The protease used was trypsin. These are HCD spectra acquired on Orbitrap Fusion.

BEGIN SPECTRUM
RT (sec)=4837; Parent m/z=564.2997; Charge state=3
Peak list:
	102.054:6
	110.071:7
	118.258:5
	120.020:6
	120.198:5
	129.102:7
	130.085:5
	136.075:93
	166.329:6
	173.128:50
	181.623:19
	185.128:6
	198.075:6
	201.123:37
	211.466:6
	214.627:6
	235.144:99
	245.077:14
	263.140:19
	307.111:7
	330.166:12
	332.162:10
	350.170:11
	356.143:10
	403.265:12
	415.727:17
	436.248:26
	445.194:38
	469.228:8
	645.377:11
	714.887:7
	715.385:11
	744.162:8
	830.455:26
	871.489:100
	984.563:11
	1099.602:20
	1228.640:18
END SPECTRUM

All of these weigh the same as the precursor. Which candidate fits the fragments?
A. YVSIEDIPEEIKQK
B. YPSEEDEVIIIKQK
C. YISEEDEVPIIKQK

A

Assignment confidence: 99%
Peaks accounted for: {"imm. E": 102.054, "y1-H2O": 129.102, "y1-NH3": 130.085, "imm. Y": 136.075, "int SI-CO": 173.128, "int SI": 201.123, "a2": 235.144, "int ED": 245.077, "b2": 263.140, "int SIE": 330.166, "b3-H2O": 332.162, "b3": 350.170, "int PEE": 356.143, "y3": 403.265, "y7(2+)": 436.248, "int SIED": 445.194, "int IPEE": 469.228, "y12(2+)": 714.887, "y12(2+)+i": 715.385, "y7": 871.489, "y8": 984.563, "y9": 1099.602, "y10": 1228.640}